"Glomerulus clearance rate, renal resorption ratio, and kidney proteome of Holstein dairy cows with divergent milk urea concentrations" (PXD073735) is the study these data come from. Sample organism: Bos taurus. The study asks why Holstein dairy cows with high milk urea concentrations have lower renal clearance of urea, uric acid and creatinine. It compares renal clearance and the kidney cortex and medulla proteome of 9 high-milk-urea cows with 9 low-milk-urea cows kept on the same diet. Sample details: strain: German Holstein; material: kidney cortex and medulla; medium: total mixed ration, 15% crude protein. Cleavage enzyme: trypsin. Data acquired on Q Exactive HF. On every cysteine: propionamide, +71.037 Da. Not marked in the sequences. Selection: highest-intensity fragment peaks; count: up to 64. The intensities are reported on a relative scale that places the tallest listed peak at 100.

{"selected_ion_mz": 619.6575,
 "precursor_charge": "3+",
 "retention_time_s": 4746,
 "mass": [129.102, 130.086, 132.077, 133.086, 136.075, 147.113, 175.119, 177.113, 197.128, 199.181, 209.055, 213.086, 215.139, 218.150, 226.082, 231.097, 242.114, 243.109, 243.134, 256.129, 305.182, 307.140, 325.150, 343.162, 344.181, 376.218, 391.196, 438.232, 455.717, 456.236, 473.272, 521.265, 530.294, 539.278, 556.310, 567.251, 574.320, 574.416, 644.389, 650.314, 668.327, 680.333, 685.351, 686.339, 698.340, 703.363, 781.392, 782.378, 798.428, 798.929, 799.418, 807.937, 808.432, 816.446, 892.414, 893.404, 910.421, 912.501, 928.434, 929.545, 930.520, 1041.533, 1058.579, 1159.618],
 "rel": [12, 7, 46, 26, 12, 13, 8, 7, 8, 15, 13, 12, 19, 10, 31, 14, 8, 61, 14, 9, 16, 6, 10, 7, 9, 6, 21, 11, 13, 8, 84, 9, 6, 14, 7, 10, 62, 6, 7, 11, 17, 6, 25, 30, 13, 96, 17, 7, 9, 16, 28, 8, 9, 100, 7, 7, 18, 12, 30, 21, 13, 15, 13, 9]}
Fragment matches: 147.113 y1 | 218.150 y2 | 305.182 y3 | 376.218 y4 | 473.272 y5 | 574.320 y6 | 703.363 y7 | 816.446 y8 | 1058.579 y10 | 1159.618 y11 | 807.937 y16++ | 243.109 b2 | 698.340 b7 | 928.434 b9 | 129.102 y1-H2O | 130.086 y1-NH3 | 556.310 y6-H2O | 685.351 y7-H2O | 686.339 y7-NH3 | 798.428 y8-H2O | 799.418 y8-NH3 | 912.501 y9-NH3 | 798.929 y16-H2O++ | 226.082 b2-NH3 | 567.251 b6-H2O | 680.333 b7-H2O | 781.392 b8-H2O | 910.421 b9-H2O | 197.128 internal TL-H2O | 213.086 internal TE-H2O | 215.139 internal TL | 231.097 internal TE | 242.114 internal PGS | 243.134 internal EI | 256.129 internal PAS | 343.162 internal PGST | 344.181 internal LTE | 808.432 y16++ 13C
Candidate: NQPGSTLTEILETPASAK - 0.99
Molecular formula: C79H133N21O30 | Theoretical neutral mass: 1855.9527 Da | Cleavages seen: 12 of 17 | From protein: IQ motif containing GTPase activating protein 2 (IQGAP2, A0AAA9TLU6) | Residues: 1317-1334 | Organism: Bos taurus | Measured neutral mass: 1855.951 Da | Residues the ladder does not order: N1-Q2, P3-L7